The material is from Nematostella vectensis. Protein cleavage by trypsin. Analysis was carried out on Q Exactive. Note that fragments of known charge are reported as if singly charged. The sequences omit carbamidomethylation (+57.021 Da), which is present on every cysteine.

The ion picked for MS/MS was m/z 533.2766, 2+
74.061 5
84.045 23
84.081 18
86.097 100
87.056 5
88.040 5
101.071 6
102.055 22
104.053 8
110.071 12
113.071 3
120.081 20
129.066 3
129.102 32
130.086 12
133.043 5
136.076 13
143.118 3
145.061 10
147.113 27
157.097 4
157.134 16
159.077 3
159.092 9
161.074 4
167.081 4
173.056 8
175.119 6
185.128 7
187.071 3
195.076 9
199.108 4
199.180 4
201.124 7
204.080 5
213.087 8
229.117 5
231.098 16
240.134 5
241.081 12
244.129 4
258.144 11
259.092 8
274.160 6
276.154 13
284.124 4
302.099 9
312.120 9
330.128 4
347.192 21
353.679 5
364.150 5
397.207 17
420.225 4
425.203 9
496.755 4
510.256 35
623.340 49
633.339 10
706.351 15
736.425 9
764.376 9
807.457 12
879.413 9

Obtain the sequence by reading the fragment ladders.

The neutral mass calculated from the precursor m/z 533.2766 and charge 2+ is 1064.539 Da.

y ions read from the C-terminal end; the starting point is water plus a proton (19.018):
y1 147.113: +128.095 = K
y2 276.154: +129.041 = E
y3 347.192: +71.038 = A
y4 510.256: +163.064 = Y
y5 623.340: +113.084 = L/I
y6 736.425: +113.085 = L/I
y7 807.457: +71.032 = A
From the end of the y ladder to the whole peptide (MH+): 258.09 = a gap consistent with E + E

For the b series, read from the N-terminus and start from a proton (1.007):
b2 259.092: +258.085 = a gap consistent with E + E
b3 330.128: +71.036 = A

These singly charged ions give only part of the sequence: [258.085]ALLYAEK. L = Leu or Ile.

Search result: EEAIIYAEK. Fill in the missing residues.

EE accounts for the 258.085 gap (calc. 258.085).
Whole peptide: calculated 1064.539 Da, measured 1064.539.

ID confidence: secure
Annotated peaks: 86.097 -> Imm-L/I | 623.340 -> y5 | 510.256 -> y4 | 129.102 -> y1-H2O | 147.113 -> y1 | 84.045 -> Imm-E-H2O | 102.055 -> a1 | 347.192 -> y3 | 84.081 -> Imm-K-NH3 | 157.134 -> internal AI-CO | 231.098 -> a2 | 276.154 -> y2 | 136.076 -> Imm-Y | 807.457 -> y7 | 241.081 -> b2-H2O | 130.086 -> y1-NH3 | 258.144 -> y2-H2O | 312.120 -> b3-H2O | 425.203 -> b4-H2O | 736.425 -> y6 | 259.092 -> b2 | 185.128 -> internal AI | 364.150 -> internal YAE | 330.128 -> b3